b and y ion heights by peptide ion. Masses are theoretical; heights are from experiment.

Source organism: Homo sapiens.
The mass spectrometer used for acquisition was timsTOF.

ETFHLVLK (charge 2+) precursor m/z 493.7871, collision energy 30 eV
(231.098 999)[b2]  (260.197 550)[y2]  (359.265 45)[y3]  (378.166 363)[b3]  (472.349 212)[y4]
(515.225 288)[b4]  (609.408 444)[y5]  (628.309 504)[b5]  (727.377 247)[b6]  (756.477 247)[y6]
(840.461 197)[b7]  (857.524 474)[y7]

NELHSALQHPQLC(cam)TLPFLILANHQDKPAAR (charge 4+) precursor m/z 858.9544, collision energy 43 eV
(383.198 683)[b7^2]  (414.246 278)[y4]  (494.236 481)[b4]  (515.757 390)[b9^2]  (518.768 383)[y9^2]
(542.341 586)[y5]  (564.283 601)[b10^2]  (581.268 511)[b5]  (610.828 218)[y11^2]  (628.313 661)[b11^2]
(652.305 421)[b6]  (657.368 729)[y6]  (667.370 496)[y12^2]  (684.855 661)[b12^2]  (765.389 466)[b7]
(785.426 436)[y7]  (815.394 683)[b14^2]  (845.973 864)[y15^2]  (871.936 639)[b15^2]  (893.448 488)[b8]
(902.515 473)[y16^2]  (953.039 593)[y17^2]  (993.996 999)[b17^2]  (1030.506 180)[b9]  (1033.054 428)[y18^2]
(1036.528 376)[y9]  (1050.538 353)[b18^2]  (1107.080 751)[b19^2]  (1107.565 511)[y10]  (1220.649 195)[y11]
(1333.734 368)[y12]

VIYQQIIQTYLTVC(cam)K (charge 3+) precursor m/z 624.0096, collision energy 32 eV
(406.212 735)[y3]  (620.344 397)[y5]  (632.340 441)[b5]  (745.424 999)[b6]  (783.407 691)[y6]
(858.508 323)[b7]  (884.455 169)[y7]  (1012.513 448)[y8]  (1087.615 345)[b9]  (1125.597 242)[y9]

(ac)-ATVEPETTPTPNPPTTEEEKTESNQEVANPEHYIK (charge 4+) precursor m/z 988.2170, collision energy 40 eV
(314.171 720)[b3]  (443.214 651)[b4]  (770.357 310)[b7]  (786.414 999)[y6]  (871.404 859)[b8]
(971.495 728)[y8]  (1070.563 488)[y9]  (1441.178 503)[y25^2]

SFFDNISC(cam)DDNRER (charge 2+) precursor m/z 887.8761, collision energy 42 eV
(382.176 999)[b3]  (497.203 550)[b4]  (574.306 838)[y4]  (689.333 245)[y5]  (724.330 559)[b6]
(964.390 677)[y7]  (1164.506 178)[y9]

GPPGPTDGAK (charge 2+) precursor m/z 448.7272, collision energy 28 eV
(491.246 660)[y5]  (588.299 826)[y6]  (645.320 906)[y7]  (742.373 999)[y8]  (750.342 456)[b9]

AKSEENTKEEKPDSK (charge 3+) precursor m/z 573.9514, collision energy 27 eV
(416.706 875)[y7^2]  (446.225 306)[y4]  (509.246 452)[b9^2]  (545.257 598)[b5]  (637.815 795)[b11^2]
(703.362 489)[y6]  (717.341 999)[y12^2]  (743.855 744)[b13^2]  (760.347 613)[b7]  (760.857 926)[y13^2]
(832.405 605)[y7]

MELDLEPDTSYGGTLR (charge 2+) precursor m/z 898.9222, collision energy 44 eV
(261.090 923)[b2]  (374.174 578)[b3]  (446.272 383)[y4]  (489.201 766)[b4]  (503.294 748)[y5]
(602.285 358)[b5]  (666.357 232)[y6]  (731.328 226)[b6]  (753.389 471)[y7]  (1066.516 999)[y10]
(1195.559 339)[y11]  (1423.670 126)[y13]

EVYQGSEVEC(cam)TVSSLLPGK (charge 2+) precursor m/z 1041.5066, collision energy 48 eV
(301.187 695)[y3]  (392.182 488)[b3]  (414.271 703)[y4]  (520.240 160)[b4]  (527.355 471)[y5]
(577.262 312)[b5]  (614.387 416)[y6]  (664.294 743)[b6]  (701.419 999)[y7]  (793.336 583)[b7]
(800.488 424)[y8]  (892.405 352)[b8]  (901.535 743)[y9]  (1061.566 152)[y10]  (1190.609 176)[y11]

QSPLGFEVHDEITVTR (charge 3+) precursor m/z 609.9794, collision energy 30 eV
(313.151 73)[b3]  (476.283 335)[y4]  (485.751 360)[y8^2]  (589.367 341)[y5]  (630.325 505)[b6]
(701.852 999)[y12^2]  (718.409 360)[y6]  (758.394 670)[y13^2]  (806.920 957)[y14^2]  (833.436 67)[y7]
(850.436 286)[y15^2]  (970.495 305)[y8]  (1069.564 469)[y9]

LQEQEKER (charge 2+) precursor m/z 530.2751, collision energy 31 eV
(304.162 986)[y2]  (432.257 666)[y3]  (561.299 453)[y4]  (689.358 906)[y5]  (818.400 999)[y6]
(946.459 613)[y7]